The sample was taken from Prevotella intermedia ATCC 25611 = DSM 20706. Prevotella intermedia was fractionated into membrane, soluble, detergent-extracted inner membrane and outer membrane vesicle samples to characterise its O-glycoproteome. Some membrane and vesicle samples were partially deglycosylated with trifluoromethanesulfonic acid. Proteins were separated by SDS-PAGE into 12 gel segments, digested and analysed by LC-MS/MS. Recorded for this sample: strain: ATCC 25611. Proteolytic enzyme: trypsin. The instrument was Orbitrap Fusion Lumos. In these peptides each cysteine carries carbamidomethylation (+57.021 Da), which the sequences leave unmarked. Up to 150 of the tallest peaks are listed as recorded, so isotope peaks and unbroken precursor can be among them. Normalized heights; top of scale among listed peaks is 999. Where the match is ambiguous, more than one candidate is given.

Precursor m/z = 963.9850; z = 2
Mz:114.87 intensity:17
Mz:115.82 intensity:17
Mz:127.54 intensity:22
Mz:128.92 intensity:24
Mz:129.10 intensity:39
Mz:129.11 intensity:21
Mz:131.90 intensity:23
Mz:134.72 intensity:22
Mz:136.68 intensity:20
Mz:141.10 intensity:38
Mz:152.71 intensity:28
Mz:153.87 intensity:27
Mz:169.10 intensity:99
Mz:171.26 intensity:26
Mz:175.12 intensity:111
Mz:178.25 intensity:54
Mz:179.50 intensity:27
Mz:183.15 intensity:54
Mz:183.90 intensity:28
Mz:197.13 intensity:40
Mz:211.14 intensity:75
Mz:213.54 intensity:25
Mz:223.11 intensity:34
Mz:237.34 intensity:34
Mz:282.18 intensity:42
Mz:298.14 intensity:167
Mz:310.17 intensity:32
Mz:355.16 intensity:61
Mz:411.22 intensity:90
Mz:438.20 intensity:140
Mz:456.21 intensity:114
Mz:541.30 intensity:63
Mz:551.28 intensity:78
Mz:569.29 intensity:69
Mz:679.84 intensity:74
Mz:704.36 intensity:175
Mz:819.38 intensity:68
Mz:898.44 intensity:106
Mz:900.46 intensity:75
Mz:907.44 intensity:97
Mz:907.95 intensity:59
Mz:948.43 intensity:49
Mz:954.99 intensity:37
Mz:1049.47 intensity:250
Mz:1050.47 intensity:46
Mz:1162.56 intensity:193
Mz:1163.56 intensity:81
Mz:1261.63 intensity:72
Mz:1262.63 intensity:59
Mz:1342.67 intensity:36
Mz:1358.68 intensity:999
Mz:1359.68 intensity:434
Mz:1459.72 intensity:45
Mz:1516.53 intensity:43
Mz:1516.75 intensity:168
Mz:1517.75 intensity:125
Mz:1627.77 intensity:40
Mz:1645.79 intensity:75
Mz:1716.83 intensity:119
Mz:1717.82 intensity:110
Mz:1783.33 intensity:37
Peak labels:
141.10	internal-PA-CO
169.10	internal-PA
175.12	y1
183.15	a2
197.13	internal-PV
211.14	b2
282.18	b3
298.14	internal-PAE
355.16	internal-PAEG
411.22	b4
456.21	internal-PAEGT
541.30	a6
551.28	b6-H2O
569.29	b6
679.84	y12²⁺
704.36	y6
819.38	y7
898.44	y17-H2O²⁺
907.44	y17²⁺
907.95	y17²⁺ 13C
948.43	y8
954.99	parent-H2O²⁺
1049.47	y9
1050.47	y9 13C
1162.56	y10
1163.56	y10 13C
1261.63	y11
1262.63	y11 13C
1358.68	y12
1359.68	y12 13C
1459.72	y13
1516.75	y14
1517.75	y14 13C
1627.77	y15-H2O
1645.79	y15
1716.83	y16
1717.82	y16 13C
Best candidate: IPAEGTPVLTEDATEIDR
Confidence: firm
Modifications: none
Chemical formula: C82H135N21O32
Error: -1.4 ppm
Backbone bonds with an ion: 13 of 17
Taxon: Prevotella intermedia
Observed mass: 1925.955 Da
Order taken from the database: A13-D17